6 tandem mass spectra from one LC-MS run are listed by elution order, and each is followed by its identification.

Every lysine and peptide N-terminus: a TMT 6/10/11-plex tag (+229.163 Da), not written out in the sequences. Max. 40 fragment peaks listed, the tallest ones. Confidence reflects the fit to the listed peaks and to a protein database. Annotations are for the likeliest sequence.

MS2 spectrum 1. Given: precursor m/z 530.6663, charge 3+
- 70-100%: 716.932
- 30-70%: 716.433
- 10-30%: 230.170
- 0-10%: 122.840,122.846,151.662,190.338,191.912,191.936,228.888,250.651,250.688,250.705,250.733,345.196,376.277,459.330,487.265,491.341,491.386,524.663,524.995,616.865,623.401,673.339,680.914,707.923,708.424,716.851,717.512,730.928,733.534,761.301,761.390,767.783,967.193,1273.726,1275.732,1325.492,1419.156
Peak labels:
376.277: y1
733.534: y2
459.330: y4 2+
623.401: y7 2+
345.196: b1
673.339: b4
524.663: precursor-H2O 3+
524.995: precursor-NH3 3+
230.170: whole tag
Best candidate: DAQEALKK
Conf.: 90%
Bond coverage: 4 of 7

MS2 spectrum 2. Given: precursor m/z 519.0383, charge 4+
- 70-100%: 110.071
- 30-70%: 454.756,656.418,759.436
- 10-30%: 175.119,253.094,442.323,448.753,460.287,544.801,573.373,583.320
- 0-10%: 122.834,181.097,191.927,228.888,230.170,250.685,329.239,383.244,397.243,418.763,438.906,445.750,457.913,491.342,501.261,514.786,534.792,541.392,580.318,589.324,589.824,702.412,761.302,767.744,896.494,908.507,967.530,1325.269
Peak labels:
175.119: y1
460.287: y4
573.373: y5
702.412: y6
759.436: y7
896.494: y8
448.753: y8 2+
967.530: y9
534.792: y10 2+
583.320: y11 2+
329.239: b1
442.323: b2
541.392: b3
656.418: b4
397.243: b5 2+
908.507: b6
454.756: b6 2+
589.324: b9 2+
438.906: b10 3+
457.913: b11 3+
445.750: b6-H2O 2+
544.801: b8-H2O 2+
580.318: b9-H2O 2+
514.786: precursor-NH3 4+
253.094: int DH
110.071: immonium H
230.170: whole tag
589.824: b9 2+ M+1
Best candidate: VLVDHDPTAHGEITAIR
Conf.: 99%
Bond coverage: 14 of 16

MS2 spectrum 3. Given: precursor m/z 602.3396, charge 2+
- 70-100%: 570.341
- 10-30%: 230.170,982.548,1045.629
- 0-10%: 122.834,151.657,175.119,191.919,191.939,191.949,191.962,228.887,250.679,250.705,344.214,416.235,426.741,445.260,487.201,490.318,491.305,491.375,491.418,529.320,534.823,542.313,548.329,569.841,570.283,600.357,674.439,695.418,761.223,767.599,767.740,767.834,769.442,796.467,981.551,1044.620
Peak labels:
175.119: y1
344.214: b1
445.260: b2
542.313: b3
769.442: b5
695.418: y6-CH4SO
796.467: y7-CH4SO
570.341: precursor-CH4SO 2+
230.170: whole tag
Best candidate: NTPINM[Oxidation]IR
Conf.: 90%
Bond coverage: 5 of 7

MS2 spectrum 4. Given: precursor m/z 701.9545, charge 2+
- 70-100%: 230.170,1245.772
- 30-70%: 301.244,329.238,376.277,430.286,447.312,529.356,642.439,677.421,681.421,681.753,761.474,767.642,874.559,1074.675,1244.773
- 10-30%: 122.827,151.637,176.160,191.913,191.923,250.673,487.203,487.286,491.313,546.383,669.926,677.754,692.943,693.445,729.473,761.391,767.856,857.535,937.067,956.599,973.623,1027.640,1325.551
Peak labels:
376.277: y1
447.312: y2
546.383: y3
761.474: y5
874.559: y6
973.623: y7
1074.675: y8
329.238: b1
430.286: b2
529.356: b3
642.439: b4
729.473: b5
857.535: b6
956.599: b7
1027.640: b8
301.244: a1
693.445: precursor-NH3 2+
230.170: whole tag
Best candidate: VTVLSQVAK
Conf.: 99%
Bond coverage: 8 of 8

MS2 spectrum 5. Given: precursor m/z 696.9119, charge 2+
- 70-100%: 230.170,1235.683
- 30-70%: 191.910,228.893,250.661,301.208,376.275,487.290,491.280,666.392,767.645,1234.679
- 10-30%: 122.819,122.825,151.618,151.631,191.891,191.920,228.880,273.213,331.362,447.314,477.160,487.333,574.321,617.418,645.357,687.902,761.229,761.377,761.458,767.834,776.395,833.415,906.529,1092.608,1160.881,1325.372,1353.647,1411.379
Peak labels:
376.275: y1
447.314: y2
617.418: y4
906.529: y7
1092.608: y8
301.208: b1
487.290: b2
574.321: b3
645.357: b4
776.395: b5
833.415: b6
273.213: a1
687.902: precursor-H2O 2+
230.170: whole tag
Best candidate: AWSAMGLAK
Conf.: 99%
Bond coverage: 8 of 8

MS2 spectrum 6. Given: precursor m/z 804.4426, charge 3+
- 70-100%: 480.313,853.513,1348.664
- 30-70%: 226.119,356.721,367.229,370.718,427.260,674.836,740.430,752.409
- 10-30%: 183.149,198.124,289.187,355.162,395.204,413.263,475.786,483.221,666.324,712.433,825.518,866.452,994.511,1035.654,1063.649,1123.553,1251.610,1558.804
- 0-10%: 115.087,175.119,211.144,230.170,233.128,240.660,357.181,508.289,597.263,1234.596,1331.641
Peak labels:
175.119: y1
395.204: y3
508.289: y4
752.409: y6
866.452: y7
994.511: y8
1123.553: y9
1251.610: y10
1348.664: y11
674.836: y11 2+
1558.804: y13
367.229: b1
480.313: b2
240.660: b2 2+
289.187: b3 2+
740.430: b4
370.718: b4 2+
853.513: b5
427.260: b5 2+
475.786: b6 2+
1063.649: b7
1234.596: y10-NH3
1331.641: y11-NH3
666.324: y11-NH3 2+
712.433: a4
825.518: a5
1035.654: a7
183.149: int LP-CO
198.124: int PQ-CO
211.144: int LP
226.119: int PQ
355.162: int PQE
483.221: int PQEQ
597.263: int PQEQN
230.170: whole tag
Best candidate: HLPYLPLPQEQNPFLGYR
Conf.: 99%
Bond coverage: 15 of 17

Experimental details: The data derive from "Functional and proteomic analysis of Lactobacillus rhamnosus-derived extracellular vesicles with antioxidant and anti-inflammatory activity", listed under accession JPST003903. Taxonomy: Lacticaseibacillus rhamnosus. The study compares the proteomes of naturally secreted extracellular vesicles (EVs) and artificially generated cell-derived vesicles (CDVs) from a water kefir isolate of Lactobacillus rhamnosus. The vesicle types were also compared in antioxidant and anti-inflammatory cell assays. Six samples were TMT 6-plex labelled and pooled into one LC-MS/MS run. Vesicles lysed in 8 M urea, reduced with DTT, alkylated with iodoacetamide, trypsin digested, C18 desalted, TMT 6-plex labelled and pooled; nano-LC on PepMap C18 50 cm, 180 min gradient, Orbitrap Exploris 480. For digestion, trypsin was used. The technique used to fragment the peptides was HCD.